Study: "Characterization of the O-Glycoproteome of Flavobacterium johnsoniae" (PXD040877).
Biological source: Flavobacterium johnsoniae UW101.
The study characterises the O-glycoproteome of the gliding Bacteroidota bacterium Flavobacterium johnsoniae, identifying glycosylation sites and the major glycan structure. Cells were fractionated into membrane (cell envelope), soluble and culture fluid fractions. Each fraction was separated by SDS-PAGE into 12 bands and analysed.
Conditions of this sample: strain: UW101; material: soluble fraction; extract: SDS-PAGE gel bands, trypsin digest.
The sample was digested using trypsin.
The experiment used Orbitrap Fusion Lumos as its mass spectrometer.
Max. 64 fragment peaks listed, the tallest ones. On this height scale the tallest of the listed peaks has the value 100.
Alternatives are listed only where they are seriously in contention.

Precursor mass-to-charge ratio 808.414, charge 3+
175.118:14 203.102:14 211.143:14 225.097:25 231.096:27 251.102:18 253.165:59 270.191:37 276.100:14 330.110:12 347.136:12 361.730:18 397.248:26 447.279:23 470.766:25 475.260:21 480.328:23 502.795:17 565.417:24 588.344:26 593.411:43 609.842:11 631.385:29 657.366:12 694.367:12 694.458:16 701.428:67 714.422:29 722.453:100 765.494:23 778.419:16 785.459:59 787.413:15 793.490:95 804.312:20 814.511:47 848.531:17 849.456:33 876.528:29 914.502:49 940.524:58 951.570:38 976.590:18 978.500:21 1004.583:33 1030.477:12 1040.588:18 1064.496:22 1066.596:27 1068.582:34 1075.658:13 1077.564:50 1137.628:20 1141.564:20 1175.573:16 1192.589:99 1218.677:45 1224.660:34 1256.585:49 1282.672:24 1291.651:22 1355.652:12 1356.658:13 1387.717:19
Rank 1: IRPIIEAM(+15.99)QVDYEAM(+15.99)TLNRK [confident]
Mods: oxidation on M8 and oxidation on M15
Elemental formula: C104H175N29O33S2
Cleavages seen: 13 of 19
From protein: Glycosidase (Fjoh_0171, A5FNK7)
Order not fixed by the main ion series: I1-R2, P3-I4, T16-K20
Fragment ions:
ion	m/z
b(3)-H2O++	175.118
b(2)-NH3	253.165
b(2)	270.191
int(AM(+15.99)Q)	347.136
b(6)++	361.730
b(7)++	397.248
b(8)++	470.766
b(4)	480.328
a(5)	565.417
b(5)	593.411
y(5)	631.385
a(6)	694.458
y(6)-CH4SO	714.422
b(6)	722.453
a(7)	765.494
y(6)	778.419
y(7)-CH4SO	785.459
b(7)	793.490
y(7)	849.456
b(8)-CH4SO	876.528
y(8)-CH4SO	914.502
b(8)	940.524
y(8)	978.500
b(9)-CH4SO	1004.583
a(9)	1040.588
b(9)	1068.582
y(9)-CH4SO	1077.564
y(9)	1141.564
y(10)-CH4SO	1192.589
b(11)-CH4SO	1218.677
y(10)	1256.585
b(11)	1282.672
y(11)-CH4SO	1291.651
y(11)	1355.652
y(11) iso1	1356.658